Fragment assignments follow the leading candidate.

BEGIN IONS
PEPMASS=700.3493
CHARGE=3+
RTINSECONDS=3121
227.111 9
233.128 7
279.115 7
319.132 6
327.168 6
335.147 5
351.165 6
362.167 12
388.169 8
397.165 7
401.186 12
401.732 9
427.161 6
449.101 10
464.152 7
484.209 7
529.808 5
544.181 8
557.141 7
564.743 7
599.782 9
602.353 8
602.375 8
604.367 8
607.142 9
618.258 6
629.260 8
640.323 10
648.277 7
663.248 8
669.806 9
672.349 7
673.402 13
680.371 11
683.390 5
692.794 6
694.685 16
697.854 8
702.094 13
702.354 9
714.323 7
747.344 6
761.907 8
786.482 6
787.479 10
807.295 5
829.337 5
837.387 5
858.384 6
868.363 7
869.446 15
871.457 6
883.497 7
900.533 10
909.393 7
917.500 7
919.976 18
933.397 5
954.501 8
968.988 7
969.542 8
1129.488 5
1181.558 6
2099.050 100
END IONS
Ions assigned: 602.353 [y(5)]; 673.402 [y(6) +A]; 786.482 [y(7) +L]; 900.533 [y(8) +N]; 529.808 [y(10)(2+) +SA]; 869.446 [y(16)(2+)]; 919.976 [y(17)(2+) +T]; 362.167 [b(3) +YPT]; 883.497 [y(8)-NH3]; 909.393 [b(8)-H2O]; 233.128 [a(2)]; 694.685 [parent-NH3(3+)]; 2099.050 [parent]
Peptide: YPTSEYSVNSANLAEAVKR
Conf.: good
Modified residues: none; Elemental formula: C91H143N25O32; Monoisotopic mass: 2098.0331 Da; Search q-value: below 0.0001; From protein: Starch-binding associating with outer membrane (SAMN05444388_109153, A0A1M5S7F2); Organism: Flavobacterium johnsoniae; Residues the ladder does not order: Y1-P2, S4-N9, S10-A11, E15-R19

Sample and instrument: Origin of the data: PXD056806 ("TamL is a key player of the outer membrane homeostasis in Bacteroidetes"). Sample: Flavobacterium johnsoniae. Experimental condition: medium: CYE medium. The sample was digested using trypsin. For these measurements the instrument was timsTOF Pro.